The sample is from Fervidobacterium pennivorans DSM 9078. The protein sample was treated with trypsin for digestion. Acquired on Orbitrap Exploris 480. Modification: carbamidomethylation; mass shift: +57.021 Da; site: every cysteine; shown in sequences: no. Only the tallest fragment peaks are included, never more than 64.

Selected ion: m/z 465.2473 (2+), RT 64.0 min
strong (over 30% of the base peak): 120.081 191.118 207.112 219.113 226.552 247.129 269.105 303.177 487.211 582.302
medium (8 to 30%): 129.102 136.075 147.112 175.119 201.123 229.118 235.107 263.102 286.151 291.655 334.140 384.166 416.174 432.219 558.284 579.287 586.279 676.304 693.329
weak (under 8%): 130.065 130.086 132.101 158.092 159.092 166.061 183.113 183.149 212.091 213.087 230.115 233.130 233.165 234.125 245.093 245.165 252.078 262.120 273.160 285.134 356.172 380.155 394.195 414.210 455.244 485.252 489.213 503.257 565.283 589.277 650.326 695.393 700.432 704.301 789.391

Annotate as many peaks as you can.
y1: 175.119
y3: 485.252
y4: 582.302
y4++: 291.655
y5: 695.393
b2: 235.107
y1-NH3: 158.092
y4-NH3: 565.283
a2: 207.112
immonium F: 120.081
immonium Y: 136.075

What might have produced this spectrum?
AYIPYFR, strong, 90%

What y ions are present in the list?
y1, y3, y4 and y5.

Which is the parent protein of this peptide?
Glycosyltransferase (Ferpe_0502, H9UAU7), residues 129 to 135.